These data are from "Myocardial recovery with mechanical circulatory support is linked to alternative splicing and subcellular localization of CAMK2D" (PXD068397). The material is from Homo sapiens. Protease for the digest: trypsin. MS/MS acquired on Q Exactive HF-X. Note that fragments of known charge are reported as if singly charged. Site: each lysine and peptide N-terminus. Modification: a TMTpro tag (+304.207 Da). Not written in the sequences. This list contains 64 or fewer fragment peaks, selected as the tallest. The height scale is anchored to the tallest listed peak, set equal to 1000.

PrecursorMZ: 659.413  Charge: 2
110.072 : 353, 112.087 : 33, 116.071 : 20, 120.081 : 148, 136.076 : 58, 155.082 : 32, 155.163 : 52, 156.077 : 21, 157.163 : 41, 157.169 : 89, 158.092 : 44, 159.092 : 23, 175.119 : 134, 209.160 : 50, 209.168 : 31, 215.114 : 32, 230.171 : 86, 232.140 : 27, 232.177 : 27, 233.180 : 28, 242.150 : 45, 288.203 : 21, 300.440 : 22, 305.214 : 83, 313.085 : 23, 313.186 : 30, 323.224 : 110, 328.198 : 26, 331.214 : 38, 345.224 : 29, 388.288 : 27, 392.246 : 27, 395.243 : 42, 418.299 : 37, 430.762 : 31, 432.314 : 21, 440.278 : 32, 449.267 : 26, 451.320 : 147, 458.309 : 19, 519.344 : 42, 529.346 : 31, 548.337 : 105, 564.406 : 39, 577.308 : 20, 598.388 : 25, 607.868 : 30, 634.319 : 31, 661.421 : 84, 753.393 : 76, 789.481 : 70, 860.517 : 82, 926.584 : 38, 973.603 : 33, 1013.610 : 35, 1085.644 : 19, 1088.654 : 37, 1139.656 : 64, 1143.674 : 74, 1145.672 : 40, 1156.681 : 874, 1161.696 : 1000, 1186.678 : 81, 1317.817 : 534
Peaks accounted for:
- 175.12: y1 +R
- 232.14: y2 +G
- 345.22: y3 +L
- 458.31: y4 +L
- 529.35: y5 +A
- 926.58: y9
- 392.25: b1 +S
- 449.27: b2 +G
- 548.34: b3 +V
- 661.42: b4 +L
- 789.48: b5 +Q
- 860.52: b6 +A
- 973.60: b7 +L
- 158.09: y1-17
- 215.11: y2-17
- 328.20: y3-17
- 1317.82: precursor
- 112.09: immonium R-17
- 305.21: tag ion
Peptide candidates:
* SGVLQALLGR (90%)
PTMs: only the fixed ones
Matched intensity: 26%
Backbone bonds with an ion: 9 of 9
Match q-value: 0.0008
Protein: Mitochondrial Rho GTPase 1 (RHOT1, Q8IXI2)
Order not shown by the fragments: none